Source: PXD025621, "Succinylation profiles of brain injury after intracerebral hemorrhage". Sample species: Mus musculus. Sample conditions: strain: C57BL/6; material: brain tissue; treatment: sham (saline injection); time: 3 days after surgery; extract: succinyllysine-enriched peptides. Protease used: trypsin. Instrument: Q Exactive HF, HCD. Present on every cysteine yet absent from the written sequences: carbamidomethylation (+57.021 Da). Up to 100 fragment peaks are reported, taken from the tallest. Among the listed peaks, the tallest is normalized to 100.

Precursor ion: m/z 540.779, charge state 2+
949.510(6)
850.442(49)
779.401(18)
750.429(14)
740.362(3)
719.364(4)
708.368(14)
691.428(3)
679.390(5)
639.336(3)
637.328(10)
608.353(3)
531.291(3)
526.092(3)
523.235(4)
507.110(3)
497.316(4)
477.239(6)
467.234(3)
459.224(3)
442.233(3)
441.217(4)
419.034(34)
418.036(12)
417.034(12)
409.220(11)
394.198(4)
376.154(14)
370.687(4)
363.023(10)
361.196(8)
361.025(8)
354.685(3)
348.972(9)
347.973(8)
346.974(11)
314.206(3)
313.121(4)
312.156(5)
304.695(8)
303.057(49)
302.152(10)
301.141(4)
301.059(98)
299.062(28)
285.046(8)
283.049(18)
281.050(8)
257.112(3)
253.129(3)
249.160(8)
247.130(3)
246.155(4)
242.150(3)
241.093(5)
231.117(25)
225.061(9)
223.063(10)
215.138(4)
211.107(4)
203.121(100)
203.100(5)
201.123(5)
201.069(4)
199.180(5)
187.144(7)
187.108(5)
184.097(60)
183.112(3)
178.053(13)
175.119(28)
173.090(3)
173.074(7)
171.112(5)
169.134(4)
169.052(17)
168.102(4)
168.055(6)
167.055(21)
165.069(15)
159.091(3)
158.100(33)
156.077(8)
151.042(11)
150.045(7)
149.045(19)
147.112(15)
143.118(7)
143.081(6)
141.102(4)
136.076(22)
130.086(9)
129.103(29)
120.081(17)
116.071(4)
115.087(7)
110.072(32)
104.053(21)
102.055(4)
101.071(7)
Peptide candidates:
1) MVAAAK[+100.0160]YAR - 99%
Elemental formula: C47H77N13O14S
Intensity explained: 27%
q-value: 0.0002
Protein's organism: Mus musculus
Residues whose order the peaks leave open: none
Assignments:
Imm-M	104.05
Imm-Y	136.08
y1	175.12
a2	203.12
b2	231.12
int(VAA)	242.15
y2	246.16
b3	302.15
y5(2+)	354.69
y3	409.22
int(AAAK[+100.0160])	442.23
y4	637.33
y5	708.37
y6	779.40
y7	850.44
y8	949.51